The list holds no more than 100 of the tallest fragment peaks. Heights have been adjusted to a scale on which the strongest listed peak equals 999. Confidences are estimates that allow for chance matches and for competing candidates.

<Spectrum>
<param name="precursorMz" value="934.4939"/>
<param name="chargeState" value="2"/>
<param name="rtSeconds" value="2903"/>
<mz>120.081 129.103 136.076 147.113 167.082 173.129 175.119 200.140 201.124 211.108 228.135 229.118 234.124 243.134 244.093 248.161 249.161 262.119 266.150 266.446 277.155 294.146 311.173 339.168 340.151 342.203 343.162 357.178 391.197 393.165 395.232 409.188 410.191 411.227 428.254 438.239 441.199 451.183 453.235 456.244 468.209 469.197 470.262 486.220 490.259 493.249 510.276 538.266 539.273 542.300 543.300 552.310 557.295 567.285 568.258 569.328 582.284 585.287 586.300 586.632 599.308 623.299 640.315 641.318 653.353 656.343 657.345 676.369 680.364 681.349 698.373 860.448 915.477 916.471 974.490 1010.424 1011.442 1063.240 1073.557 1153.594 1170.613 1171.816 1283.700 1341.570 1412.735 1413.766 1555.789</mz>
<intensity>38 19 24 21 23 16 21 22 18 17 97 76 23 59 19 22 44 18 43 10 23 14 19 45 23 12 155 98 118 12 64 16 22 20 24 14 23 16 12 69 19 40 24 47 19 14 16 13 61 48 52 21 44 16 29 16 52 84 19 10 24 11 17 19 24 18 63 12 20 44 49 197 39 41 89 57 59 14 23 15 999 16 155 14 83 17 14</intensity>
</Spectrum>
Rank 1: VENLELPVNPSSVVSER (99%)
Modified residues: none | Mass error: +2.4 ppm | Intensity explained: 68% | Backbone bonds with an ion: 12 of 16
Explained peaks:
y1 175.119
y3 391.197
y4 490.259
y6 676.369
y8 860.448
y9 974.490
y10 1073.557
y11 1170.613
y12 1283.700
y13 1412.735
b2 229.118
b3 343.162
b4 456.244
b5 585.287
b6 698.373
y11-NH3 1153.594
b2-H2O 211.108
b4-H2O 438.239
b5-H2O 567.285
b5-NH3 568.258
b6-H2O 680.364
b6-NH3 681.349
a2 201.124
a4 428.254
a5 557.295
internal-NL-CO 200.140
internal-NL 228.135
internal-LE 243.134
internal-EN 244.093
internal-PVN 311.173
internal-ENL-H2O 339.168
internal-ENL 357.178
internal-NLEL 470.262
internal-ENLE 486.220
internal-PVNPSS 582.284

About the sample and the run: Source organism: Homo sapiens. How were the ions fragmented? By HCD.